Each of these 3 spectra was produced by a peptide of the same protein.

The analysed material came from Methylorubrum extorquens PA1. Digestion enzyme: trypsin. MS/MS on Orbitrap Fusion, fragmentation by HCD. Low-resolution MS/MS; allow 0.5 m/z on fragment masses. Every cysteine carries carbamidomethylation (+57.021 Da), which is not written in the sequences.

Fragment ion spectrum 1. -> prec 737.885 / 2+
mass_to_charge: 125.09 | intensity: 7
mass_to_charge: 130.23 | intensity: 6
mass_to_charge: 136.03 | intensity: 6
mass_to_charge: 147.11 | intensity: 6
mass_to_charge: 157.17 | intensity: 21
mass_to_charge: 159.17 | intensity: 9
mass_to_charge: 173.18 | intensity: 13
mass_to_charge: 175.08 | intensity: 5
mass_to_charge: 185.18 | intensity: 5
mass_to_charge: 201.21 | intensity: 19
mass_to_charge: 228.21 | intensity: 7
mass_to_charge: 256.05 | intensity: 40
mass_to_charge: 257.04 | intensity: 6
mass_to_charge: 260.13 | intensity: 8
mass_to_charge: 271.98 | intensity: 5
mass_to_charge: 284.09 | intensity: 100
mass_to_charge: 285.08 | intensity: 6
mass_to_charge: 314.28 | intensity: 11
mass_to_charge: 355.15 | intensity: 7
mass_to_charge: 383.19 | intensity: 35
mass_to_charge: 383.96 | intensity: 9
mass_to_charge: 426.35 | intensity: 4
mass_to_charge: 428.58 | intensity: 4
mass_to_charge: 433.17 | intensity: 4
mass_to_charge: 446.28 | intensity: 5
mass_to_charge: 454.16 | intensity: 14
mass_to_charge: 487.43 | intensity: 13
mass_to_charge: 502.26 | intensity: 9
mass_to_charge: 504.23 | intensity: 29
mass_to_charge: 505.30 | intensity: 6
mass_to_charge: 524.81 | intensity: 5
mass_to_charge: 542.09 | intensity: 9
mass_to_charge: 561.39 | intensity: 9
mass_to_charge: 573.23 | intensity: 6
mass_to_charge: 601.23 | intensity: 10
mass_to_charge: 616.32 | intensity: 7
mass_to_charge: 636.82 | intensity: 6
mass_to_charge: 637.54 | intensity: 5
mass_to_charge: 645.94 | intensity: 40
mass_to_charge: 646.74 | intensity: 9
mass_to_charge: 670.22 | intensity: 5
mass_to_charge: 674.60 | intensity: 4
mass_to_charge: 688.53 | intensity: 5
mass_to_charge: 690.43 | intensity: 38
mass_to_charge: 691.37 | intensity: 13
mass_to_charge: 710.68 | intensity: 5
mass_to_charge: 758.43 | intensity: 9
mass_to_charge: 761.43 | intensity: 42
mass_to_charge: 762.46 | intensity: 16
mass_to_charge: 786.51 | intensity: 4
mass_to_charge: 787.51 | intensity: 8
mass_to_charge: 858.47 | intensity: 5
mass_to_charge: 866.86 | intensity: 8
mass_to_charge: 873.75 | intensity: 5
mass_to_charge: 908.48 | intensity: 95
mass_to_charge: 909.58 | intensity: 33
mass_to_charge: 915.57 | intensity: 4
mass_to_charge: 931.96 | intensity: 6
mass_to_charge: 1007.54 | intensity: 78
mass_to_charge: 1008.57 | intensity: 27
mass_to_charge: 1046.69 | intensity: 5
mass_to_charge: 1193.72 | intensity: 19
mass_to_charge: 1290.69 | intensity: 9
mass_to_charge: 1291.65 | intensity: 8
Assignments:
ion	m/z
y7+	908.48
y8+	1007.54
y6+	761.43
y10++	645.94
y5+	690.43
y7+ iso1	909.58
y4+	504.23
y8+ iso1	1008.57
a2+ or y1-H2O+	157.17
y9+	1193.72
y6+ iso1	762.46
y5+ iso1	691.37
immonium W	159.17
y10+	1290.69
y10+ iso1	1291.65
y10-H2O++	636.82
y4+ iso1	505.30
b2+	185.18
y1+	175.08
Sequence: AIPWVFAWSQNR
Match probability: 0.99

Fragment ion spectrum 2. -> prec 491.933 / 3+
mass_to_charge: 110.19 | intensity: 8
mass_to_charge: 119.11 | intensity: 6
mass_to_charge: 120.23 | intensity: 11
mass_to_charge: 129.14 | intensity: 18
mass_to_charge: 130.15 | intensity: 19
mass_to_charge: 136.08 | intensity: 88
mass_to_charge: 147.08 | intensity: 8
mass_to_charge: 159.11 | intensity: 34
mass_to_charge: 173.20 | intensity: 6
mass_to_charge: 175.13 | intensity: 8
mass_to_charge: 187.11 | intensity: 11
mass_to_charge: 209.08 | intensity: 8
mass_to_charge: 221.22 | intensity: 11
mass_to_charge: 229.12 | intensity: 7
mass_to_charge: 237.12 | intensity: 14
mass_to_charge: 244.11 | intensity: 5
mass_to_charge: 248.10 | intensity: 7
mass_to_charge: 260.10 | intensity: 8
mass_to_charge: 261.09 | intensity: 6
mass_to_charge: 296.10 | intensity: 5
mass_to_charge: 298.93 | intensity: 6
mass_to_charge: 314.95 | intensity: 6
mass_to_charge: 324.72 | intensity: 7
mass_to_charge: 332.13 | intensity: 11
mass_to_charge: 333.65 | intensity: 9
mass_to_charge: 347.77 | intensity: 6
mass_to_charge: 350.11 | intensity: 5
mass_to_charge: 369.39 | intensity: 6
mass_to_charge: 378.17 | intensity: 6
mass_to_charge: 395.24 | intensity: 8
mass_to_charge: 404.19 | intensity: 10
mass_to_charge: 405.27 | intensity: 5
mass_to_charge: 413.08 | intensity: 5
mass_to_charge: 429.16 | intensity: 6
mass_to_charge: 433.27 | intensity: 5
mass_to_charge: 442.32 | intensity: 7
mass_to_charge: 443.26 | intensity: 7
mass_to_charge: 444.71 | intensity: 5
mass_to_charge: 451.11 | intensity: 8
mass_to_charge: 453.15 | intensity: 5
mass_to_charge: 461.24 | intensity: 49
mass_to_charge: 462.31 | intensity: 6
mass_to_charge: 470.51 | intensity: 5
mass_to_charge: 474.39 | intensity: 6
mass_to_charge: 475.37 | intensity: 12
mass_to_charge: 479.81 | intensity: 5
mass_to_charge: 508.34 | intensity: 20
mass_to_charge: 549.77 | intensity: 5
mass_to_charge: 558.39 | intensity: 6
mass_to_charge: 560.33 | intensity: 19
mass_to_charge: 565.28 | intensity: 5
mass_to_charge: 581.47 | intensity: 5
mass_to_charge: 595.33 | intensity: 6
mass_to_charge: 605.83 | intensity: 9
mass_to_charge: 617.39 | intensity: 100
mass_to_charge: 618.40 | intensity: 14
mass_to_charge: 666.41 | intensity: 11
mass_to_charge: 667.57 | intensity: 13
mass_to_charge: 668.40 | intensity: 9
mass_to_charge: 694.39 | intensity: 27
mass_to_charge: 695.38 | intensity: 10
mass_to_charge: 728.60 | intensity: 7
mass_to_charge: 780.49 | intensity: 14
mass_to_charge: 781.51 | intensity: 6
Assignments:
ion	m/z
y7+	617.39
immonium Y	136.08
y5+	461.24
immonium W	159.11
b6+	694.39
b5+	508.34
y6+	560.33
y1-H2O+	129.14
b2+	237.12
y7+ iso1	618.40
y8+	780.49
a6+	666.41
b3-H2O+	332.13
b6+ iso1	695.38
y4+	404.19
y1+	147.08
a2+	209.08
y2+	260.10
y5-H2O+	443.26
b2++	119.11
y5+ iso1	462.31
b7++	429.16
y8+ iso1	781.51
b3+	350.11
b4-H2O+	433.27
Sequence: HVITGWYGVGSGLK
Match probability: 0.99

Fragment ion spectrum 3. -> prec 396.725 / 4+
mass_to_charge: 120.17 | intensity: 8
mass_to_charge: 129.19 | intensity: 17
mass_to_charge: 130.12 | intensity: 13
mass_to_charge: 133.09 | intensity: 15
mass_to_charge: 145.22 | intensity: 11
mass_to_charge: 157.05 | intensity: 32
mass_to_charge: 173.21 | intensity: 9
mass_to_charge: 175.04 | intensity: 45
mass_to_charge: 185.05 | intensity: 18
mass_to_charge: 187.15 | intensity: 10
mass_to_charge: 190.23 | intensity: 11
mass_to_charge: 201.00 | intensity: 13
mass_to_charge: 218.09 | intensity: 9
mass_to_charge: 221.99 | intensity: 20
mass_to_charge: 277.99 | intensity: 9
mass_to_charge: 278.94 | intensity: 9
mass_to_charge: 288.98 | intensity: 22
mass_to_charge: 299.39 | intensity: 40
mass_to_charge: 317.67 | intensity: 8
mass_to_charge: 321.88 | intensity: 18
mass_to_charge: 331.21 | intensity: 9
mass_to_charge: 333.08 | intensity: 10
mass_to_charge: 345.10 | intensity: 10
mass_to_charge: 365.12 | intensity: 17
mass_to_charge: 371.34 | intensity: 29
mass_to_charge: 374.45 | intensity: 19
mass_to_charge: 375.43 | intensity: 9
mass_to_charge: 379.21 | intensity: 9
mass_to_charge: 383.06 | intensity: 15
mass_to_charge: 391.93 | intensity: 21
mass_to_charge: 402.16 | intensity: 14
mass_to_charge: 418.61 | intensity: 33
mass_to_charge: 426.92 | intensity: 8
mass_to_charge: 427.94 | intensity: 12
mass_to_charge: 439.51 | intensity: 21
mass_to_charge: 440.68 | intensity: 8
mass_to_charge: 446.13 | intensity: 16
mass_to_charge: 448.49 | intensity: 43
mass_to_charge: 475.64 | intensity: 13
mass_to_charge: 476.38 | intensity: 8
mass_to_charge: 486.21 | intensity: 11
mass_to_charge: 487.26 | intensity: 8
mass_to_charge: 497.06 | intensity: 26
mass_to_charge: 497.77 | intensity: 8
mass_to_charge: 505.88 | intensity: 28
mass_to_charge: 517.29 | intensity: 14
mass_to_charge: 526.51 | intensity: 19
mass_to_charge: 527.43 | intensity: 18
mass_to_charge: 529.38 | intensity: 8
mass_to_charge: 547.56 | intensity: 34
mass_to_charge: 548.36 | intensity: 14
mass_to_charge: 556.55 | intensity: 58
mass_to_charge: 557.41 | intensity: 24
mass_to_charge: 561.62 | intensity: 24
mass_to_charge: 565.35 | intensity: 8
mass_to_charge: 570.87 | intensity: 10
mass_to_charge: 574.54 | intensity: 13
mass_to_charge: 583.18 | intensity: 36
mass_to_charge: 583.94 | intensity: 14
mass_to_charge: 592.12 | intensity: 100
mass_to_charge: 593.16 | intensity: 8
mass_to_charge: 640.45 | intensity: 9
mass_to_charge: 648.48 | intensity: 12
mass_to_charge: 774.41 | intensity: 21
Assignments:
ion	m/z
y10++	592.12
y9++	556.55
y1+	175.04
y7++	448.49
y7+++	299.39
y1-H2O+	157.05
y8++	505.88
b3+	288.98
b4+	402.16
y11++	648.48
b7++	345.10
b2+	218.09
y2+	331.21
b10++	529.38
Sequence: CGALATDIVRPVRR
Match probability: 0.99

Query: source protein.
Phosphoenolpyruvate carboxylase (ppc, A0A1S1P929).

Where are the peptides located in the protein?
CGALATDIVRPVRR (383-396), AIPWVFAWSQNR (751-762), HVITGWYGVGSGLK (763-776).

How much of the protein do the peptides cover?
40 of 922 residues (4%).